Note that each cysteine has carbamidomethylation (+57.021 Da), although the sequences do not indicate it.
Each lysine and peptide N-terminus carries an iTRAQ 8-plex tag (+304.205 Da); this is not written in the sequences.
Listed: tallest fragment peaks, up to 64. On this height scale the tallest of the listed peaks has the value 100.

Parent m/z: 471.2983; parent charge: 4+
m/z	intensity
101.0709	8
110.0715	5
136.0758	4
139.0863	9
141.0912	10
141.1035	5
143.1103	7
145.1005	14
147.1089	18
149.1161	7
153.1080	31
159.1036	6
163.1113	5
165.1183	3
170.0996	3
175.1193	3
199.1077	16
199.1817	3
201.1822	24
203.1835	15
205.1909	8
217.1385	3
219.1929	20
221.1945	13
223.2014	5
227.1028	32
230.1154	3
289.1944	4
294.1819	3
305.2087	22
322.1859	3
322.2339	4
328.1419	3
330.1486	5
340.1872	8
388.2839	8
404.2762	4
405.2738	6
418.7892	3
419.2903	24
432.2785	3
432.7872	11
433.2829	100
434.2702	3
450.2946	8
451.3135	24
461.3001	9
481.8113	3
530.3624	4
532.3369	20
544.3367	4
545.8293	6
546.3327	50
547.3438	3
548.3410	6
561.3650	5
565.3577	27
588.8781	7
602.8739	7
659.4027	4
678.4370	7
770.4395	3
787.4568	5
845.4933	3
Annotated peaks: 101.0709 = imm. Q | 305.2087 = intact tag | 405.2738 = a(1) | 433.2829 = b(2)²⁺ | 451.3135 = y(1) | 481.8113 = b(3)²⁺ | 546.3327 = b(4)²⁺ | 547.3438 = y(2)-H2O | 565.3577 = y(2) | 602.8739 = b(5)²⁺ | 678.4370 = y(3)
Leading candidate: QKPELLNK
Assignment confidence: 99%
PTMs: only the fixed ones
Mass error: -9.3 ppm
Share of listed intensity explained: 37%
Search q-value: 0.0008
Observed mass: 1881.164 Da
Stretches of unproven order: Q1-K2

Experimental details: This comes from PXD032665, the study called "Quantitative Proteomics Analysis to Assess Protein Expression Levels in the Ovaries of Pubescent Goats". The sample comes from Capra hircus. Recorded for this sample: strain: Anhui white goat; material: ovary; itraq mix: prepubertal and pubertal ovaries. The peptides result from digestion with trypsin. Which instrument? Q Exactive HF.